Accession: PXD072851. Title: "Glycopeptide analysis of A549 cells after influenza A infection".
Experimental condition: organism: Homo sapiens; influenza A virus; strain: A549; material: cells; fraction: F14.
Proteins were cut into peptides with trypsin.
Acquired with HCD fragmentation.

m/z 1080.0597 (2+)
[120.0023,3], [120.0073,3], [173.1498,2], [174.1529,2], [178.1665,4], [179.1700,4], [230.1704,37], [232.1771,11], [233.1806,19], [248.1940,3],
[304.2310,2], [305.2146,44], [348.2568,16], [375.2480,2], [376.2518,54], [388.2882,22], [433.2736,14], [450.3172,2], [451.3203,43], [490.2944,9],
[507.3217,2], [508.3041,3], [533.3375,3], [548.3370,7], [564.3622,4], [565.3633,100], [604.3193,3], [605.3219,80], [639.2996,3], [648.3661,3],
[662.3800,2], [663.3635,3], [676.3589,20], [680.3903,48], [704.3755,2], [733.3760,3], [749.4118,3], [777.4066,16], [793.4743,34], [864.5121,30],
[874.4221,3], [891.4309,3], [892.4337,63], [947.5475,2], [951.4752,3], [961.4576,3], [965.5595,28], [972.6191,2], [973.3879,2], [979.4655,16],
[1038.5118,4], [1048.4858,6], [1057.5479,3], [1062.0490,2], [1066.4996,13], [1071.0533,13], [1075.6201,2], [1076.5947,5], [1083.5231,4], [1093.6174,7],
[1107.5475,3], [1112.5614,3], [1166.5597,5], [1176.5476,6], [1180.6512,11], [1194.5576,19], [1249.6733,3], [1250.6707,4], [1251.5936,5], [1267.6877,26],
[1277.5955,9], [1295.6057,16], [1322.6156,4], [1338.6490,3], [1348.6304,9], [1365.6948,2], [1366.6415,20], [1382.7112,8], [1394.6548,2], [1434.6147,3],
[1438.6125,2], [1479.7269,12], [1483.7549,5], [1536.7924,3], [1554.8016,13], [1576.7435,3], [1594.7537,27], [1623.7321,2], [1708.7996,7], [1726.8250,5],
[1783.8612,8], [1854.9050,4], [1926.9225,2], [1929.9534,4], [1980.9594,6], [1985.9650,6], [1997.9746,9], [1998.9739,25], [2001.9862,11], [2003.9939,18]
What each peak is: 305.2146 [intact tag] | 348.2568 [a1] | 376.2518 [b1] | 433.2736 [b2] | 451.3203 [y1] | 490.2944 [b3] | 548.3370 [y2-NH3] | 565.3633 [y2] | 605.3219 [b4] | 648.3661 [a5] | 662.3800 [y3-H2O] | 663.3635 [y3-NH3] | 676.3589 [b5] | 680.3903 [y3] | 733.3760 [y11-H2O(2+)] | 749.4118 [a6] | 777.4066 [b6] | 793.4743 [y4] | 864.5121 [y5] | 874.4221 [b7-H2O] | 892.4337 [b7] | 947.5475 [y6-H2O] | 951.4752 [a8] | 961.4576 [b8-H2O] | 965.5595 [y6] | 979.4655 [b8] | 1048.4858 [b9-H2O] | 1066.4996 [b9] | 1071.0533 [precursor-H2O(2+)] | 1076.5947 [y7-NH3] | 1093.6174 [y7] | 1166.5597 [a10] | 1176.5476 [b10-H2O] | 1180.6512 [y8] | 1194.5576 [b10] | 1249.6733 [y9-H2O] | 1250.6707 [y9-H2O M+1] | 1267.6877 [y9] | 1277.5955 [b11-H2O] | 1295.6057 [b11] | 1338.6490 [a12] | 1348.6304 [b12-H2O] | 1365.6948 [y10-NH3] | 1366.6415 [b12] | 1382.7112 [y10] | 1479.7269 [b13] | 1483.7549 [y11] | 1536.7924 [y12-H2O] | 1554.8016 [y12] | 1576.7435 [b14-H2O] | 1594.7537 [b14] | 1708.7996 [b15] | 1783.8612 [y15]
Suggested sequence: [+304.2071]-AGGDATDSSQTALDNK[+304.2071] (prob. 99%)
Theoretical neutral mass: 2158.0999 Da
Mass error: +2.3 ppm
Explained intensity: 77%
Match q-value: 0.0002
Source protein: CLIP-associating protein 2 (CLASP2, O75122)
Neutral mass: 2158.105 Da